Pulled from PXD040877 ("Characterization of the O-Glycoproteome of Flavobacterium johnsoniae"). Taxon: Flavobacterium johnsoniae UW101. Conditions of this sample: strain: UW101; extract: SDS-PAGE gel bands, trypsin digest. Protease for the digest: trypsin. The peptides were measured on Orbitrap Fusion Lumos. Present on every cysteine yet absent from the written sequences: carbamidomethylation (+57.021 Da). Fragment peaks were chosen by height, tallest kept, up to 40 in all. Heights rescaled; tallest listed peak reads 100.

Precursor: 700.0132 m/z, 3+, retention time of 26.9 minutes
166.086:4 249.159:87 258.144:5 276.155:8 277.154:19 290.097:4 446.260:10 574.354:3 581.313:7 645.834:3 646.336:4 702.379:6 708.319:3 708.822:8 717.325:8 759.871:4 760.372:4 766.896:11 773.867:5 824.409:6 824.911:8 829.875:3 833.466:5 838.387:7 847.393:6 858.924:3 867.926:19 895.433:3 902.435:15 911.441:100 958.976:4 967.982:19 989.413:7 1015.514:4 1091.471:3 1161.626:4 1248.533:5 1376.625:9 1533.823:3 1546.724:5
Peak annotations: y2 = 276.155, y4 = 446.260, y5 = 574.354, y8 = 833.466, y11 = 1161.626, y11²⁺ = 581.313, y12²⁺ = 645.834, y13²⁺ = 702.379, y14²⁺ = 766.896, y15²⁺ = 824.409, y16²⁺ = 867.926, y17²⁺ = 911.441, y18²⁺ = 967.982, b2 = 277.154, y2-H2O = 258.144, y16-H2O²⁺ = 858.924, y17-H2O²⁺ = 902.435, y18-H2O²⁺ = 958.976, b11-NH3 = 1248.533, a2 = 249.159, SSD internal = 290.097, y12²⁺ M+1 = 646.336, y15²⁺ M+1 = 824.911
Likeliest peptide: YLSSDELEGRDTGTKGIEK
Certainty: confident, 99%
Modified residues: none; Molecular formula: C88H144N24O35; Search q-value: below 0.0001; From protein: Peptidase family M28 (Fjoh_0454, A5FMS1); Residues: 51-69; Neutral mass: 2097.018 Da; Order taken from the database: G9-D11, T12-T14, G16-I17, E18-K19